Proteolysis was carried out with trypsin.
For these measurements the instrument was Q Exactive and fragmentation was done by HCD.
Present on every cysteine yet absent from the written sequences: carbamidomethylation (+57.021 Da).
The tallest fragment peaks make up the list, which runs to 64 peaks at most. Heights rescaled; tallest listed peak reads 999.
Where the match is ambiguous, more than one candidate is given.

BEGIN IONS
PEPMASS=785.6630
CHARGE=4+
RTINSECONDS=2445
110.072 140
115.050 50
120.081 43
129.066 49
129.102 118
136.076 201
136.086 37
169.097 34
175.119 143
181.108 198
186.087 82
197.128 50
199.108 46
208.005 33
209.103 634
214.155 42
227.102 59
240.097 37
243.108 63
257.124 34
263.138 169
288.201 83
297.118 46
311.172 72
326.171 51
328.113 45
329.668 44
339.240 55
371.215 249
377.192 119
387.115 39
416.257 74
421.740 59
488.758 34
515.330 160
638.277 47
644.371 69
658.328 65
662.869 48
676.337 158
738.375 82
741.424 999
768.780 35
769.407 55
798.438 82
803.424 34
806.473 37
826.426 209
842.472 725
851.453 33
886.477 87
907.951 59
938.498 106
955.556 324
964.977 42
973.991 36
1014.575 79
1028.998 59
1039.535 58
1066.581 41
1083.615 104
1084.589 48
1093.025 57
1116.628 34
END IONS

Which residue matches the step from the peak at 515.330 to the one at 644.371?
The distance between the peaks is 129.041, which fits the residue mass of glutamate (E), 129.043.

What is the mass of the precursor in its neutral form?
Result 3138.623 Da; calc: (m/z − 1.00728) × 4.

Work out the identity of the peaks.
imm(H) at 110.072 | internal GG at 115.050 | imm(Y) at 136.076 | internal AP at 169.097 | y1+ at 175.119 | a2+ at 181.108 | internal GQ at 186.087 | internal PV at 197.128 | internal PT at 199.108 | b2+ at 209.103 | internal PE at 227.102 | internal GGQ at 243.108 | internal QQ at 257.124 | y2+ at 288.201 | internal PVN at 311.172 | internal PEV at 326.171 | internal PDD at 328.113 | b7-H2O++ at 329.668 | internal PLK at 339.240 | y6++ at 371.215 | b4+ at 377.192 | y3+ at 416.257 | y7++ at 421.740 | y4+ at 515.330 | internal PVNPDD at 638.277 | y5+ at 644.371 | b7-H2O+ at 658.328 | b13++ at 662.869 | b7+ at 676.337 | y6+ at 741.424 | b16++ at 826.426 | y7+ at 842.472 | b9+ at 886.477 | b17++ at 907.951 | y8+ at 955.556 | b19++ at 964.977 | b10+ at 1014.575 | b20++ at 1028.998 | y9-NH3+ at 1066.581 | y9+ at 1083.615 | b21++ at 1093.025

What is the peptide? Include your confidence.
1. HAPAPTTPLKPVNPDDYGGQQITPEVQLR: near certain

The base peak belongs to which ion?
m/z 741.424 corresponds to y6+, i.e. the last 6 residues (PEVQLR), charge 1+.

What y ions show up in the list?
y1, y2, y3, y4, y5, y6, y7, y8 and y9.